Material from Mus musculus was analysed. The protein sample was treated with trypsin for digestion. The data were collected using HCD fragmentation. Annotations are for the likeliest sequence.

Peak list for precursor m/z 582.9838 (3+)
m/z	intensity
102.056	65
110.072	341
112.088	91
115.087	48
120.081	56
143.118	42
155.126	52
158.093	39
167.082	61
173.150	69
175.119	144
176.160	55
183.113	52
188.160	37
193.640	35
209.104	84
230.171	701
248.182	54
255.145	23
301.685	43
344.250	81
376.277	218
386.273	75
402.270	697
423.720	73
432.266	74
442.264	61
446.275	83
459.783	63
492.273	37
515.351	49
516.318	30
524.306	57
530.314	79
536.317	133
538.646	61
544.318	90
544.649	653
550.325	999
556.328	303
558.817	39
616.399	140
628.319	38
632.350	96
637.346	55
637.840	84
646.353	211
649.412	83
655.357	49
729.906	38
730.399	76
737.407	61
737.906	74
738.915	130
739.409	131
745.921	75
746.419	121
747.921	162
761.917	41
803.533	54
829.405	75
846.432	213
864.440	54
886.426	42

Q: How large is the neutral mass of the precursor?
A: The expression (m/z − 1.00728) × 3 evaluates to 1745.930 Da.

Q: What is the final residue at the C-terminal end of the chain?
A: K, lysine.

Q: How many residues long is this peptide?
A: It has 10 residues.

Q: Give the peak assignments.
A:
- 376.277: y1+
- 803.533: y5+
- 402.270: y5++
- 459.783: y6++
- 524.306: y7++
- 386.273: b1+
- 193.640: b1++
- 515.351: y2-NH3+
- 616.399: y3-NH3+
- 558.817: y8-H3PO4++
- 632.350: y9-H3PO4++
- 516.318: b2-NH3+
- 301.685: b3-H3PO4++
- 846.432: b5-H3PO4+
- 423.720: b5-H3PO4++
- 637.346: b9-H3PO4++
- 550.325: p-H3PO4+++
- 102.056: immonium E
- 112.088: immonium R-NH3
- 120.081: immonium F
- 230.171: whole tag

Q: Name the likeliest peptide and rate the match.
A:
1) [+229.1629]-RFS[+79.9663]EDGITRK[+229.1629] (secure, 99%)

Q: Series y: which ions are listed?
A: y1, y5, y6 and y7.

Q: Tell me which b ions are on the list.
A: b1.

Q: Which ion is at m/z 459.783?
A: m/z 459.783: y6++, the last 6 residues (DGITRK), charge 2+.

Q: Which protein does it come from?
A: Kinase non-catalytic C-lobe domain-containing protein 1 (Kndc1, Q0KK55), residues 1396 to 1405.